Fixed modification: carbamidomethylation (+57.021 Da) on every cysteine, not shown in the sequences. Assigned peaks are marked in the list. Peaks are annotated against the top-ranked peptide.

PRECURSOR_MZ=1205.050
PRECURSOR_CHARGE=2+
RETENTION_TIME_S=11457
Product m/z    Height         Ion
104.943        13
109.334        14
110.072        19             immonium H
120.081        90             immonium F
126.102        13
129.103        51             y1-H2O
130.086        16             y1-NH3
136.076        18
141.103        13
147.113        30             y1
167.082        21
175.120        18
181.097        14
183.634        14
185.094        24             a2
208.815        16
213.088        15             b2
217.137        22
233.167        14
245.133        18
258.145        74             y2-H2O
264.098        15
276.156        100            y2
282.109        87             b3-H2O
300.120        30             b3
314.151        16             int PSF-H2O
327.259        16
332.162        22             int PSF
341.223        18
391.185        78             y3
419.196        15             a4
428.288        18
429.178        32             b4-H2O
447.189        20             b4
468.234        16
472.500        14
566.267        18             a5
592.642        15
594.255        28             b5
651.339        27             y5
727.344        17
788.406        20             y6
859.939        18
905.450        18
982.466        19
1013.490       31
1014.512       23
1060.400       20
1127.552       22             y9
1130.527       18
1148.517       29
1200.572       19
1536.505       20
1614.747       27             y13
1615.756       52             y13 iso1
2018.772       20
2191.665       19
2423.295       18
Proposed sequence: DPSFFSNPQDFNPQHFLN[+0.9840]EK (99%)
PTMs: deamidation on N18
Chemical formula: C110H149N27O35
Theoretical neutral mass: 2408.0709 Da
Source protein: Cytochrome P450 2A6 (CYP2A6, P11509)
Location: 401-420
Protein's organism: Homo sapiens
Observed mass: 2408.085 Da
Residues whose order the peaks leave open: D1-P2, S6-N7, P8-F11, N12-Q14, F16-L17

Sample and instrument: Biological source: Homo sapiens. Protein digestion was performed with trypsin. Acquired with HCD fragmentation.